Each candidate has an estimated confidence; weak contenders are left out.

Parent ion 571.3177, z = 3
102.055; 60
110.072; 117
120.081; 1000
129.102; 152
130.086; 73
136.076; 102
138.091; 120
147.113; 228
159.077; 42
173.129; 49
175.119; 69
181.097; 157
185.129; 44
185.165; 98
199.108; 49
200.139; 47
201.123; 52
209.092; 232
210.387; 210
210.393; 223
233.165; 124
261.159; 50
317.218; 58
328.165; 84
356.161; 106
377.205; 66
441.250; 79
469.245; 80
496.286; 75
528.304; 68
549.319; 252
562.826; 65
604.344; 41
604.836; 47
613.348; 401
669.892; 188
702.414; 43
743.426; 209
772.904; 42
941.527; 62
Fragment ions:
a1: 102.055
F immonium: 120.081
y1-H2O: 129.102
y1-NH3: 130.086
y1: 147.113
a2: 199.108
b2-H2O: 209.092
int FL-CO: 233.165
int FL: 261.159
y3: 317.218
b3-H2O: 356.161
b6-H2O^2: 377.205
b4-H2O: 469.245
y5-NH3: 528.304
y10^2: 549.319
y11-H2O^2: 604.344
y11-NH3^2: 604.836
y11^2: 613.348
y12^2: 669.892
y13^2: 743.426
y9: 941.527
Best candidate: EPFLQRPLGELDAVK [high]
Formula: C78H126N20O23 | Monoisotopic mass: 1710.9305 Da | Matched intensity: 67% | Observed mass: 1710.931 Da | Order taken from the database: E1-P2, P7-D12, A13-V14

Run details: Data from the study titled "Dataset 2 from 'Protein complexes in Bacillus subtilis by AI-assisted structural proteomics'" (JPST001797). This sample is of Bacillus subtilis subsp. subtilis str. 168 origin. In-cell DSSO crosslinking, lysis, insoluble debris fraction, tryptic digestion, SCX enrichment/fractionation then peptide SEC; LC-MS/MS on Q Exactive HF with Ultimate 3000 UHPLC. Sample conditions: strain: 168; material: cell debris (insoluble fraction); treatment: in-cell crosslinking with DSSO; fraction: SCX 14. Proteins were subjected to digestion with trypsin. Acquisition instrument: Q Exactive HF.